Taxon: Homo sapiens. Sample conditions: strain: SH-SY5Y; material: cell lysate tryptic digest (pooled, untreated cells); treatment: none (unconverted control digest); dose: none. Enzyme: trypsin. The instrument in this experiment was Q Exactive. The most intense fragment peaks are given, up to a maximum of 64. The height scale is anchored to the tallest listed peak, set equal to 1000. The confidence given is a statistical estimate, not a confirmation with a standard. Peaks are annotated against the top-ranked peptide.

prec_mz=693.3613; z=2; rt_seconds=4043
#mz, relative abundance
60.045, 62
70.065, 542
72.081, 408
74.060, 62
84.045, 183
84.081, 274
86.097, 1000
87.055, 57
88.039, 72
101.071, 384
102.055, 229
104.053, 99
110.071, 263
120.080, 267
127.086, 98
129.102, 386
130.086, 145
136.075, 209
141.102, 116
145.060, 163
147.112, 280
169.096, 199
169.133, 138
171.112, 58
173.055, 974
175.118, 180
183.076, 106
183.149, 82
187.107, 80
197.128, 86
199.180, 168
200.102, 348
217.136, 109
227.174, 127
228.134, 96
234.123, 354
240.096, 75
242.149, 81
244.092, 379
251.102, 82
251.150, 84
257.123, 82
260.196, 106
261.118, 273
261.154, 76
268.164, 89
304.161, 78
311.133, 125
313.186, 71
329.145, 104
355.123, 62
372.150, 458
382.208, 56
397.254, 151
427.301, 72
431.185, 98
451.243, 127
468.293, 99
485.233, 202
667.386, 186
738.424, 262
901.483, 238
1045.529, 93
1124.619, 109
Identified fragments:
m/z 147.11: y1 +K
m/z 260.20: y2 +L
m/z 397.25: y3 +H
m/z 468.29: y4 +A
m/z 667.39: y6 +AQ
m/z 738.42: y7 +A
m/z 901.48: y8 +Y
m/z 451.24: y8²⁺
m/z 173.06: b1 +[+43.0058]-E
m/z 244.09: b2 +A
m/z 372.15: b3 +Q
m/z 485.23: b4 +L
m/z 129.10: y1-H2O
m/z 130.09: y1-NH3
m/z 355.12: b3-NH3
m/z 145.06: a1
m/z 200.10: int AQ
m/z 242.15: int QL
m/z 251.15: int HL
m/z 313.19: int AQL
m/z 84.05: Imm-E-H2O
m/z 84.08: Imm-K-NH3
m/z 86.10: Imm-L/I
m/z 101.07: Imm-Q
m/z 102.06: Imm-E
m/z 110.07: Imm-H
m/z 136.08: Imm-Y
Interpretation: [+43.0058]-EAQLYAAQAHLK (0.90)
Elemental formula: C61H96N18O19
Explained intensity: 60%
Bonds covered: 10 of 11
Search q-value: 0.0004
Source protein: Nuclear autoantigenic sperm protein (NASP, P49321)
Species: Homo sapiens
Neutral mass: 1384.708 Da
Residues whose order the peaks leave open: A7-Q8